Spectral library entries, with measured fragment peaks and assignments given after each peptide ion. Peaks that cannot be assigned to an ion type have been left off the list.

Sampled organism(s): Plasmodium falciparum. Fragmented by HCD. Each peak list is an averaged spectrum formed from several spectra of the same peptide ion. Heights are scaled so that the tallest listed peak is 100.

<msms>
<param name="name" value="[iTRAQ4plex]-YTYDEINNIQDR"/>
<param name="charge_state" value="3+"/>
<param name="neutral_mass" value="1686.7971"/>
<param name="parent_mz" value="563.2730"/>
<msms>
  <Peak mass="102.055" height="17" annotation="Imm-E"/>
  <Peak mass="136.076" height="100" annotation="Imm-Y"/>
  <Peak mass="145.109" height="24" annotation="intact tag"/>
  <Peak mass="175.120" height="34" annotation="y1"/>
  <Peak mass="228.136" height="18" annotation="int(IN)"/>
  <Peak mass="229.094" height="8" annotation="int(NN)"/>
  <Peak mass="290.148" height="8" annotation="y2"/>
  <Peak mass="308.175" height="14" annotation="b1"/>
  <Peak mass="401.180" height="11" annotation="y3-17"/>
  <Peak mass="409.223" height="11" annotation="b2"/>
  <Peak mass="418.207" height="33" annotation="y3"/>
  <Peak mass="531.293" height="20" annotation="y4"/>
  <Peak mass="572.287" height="10" annotation="b3"/>
  <Peak mass="645.336" height="18" annotation="y5"/>
  <Peak mass="687.316" height="56" annotation="b4"/>
  <Peak mass="742.354" height="15" annotation="y6-17"/>
  <Peak mass="759.380" height="30" annotation="y6"/>
  <Peak mass="816.360" height="36" annotation="b5"/>
</msms>
</msms>
Est. probability: 0.99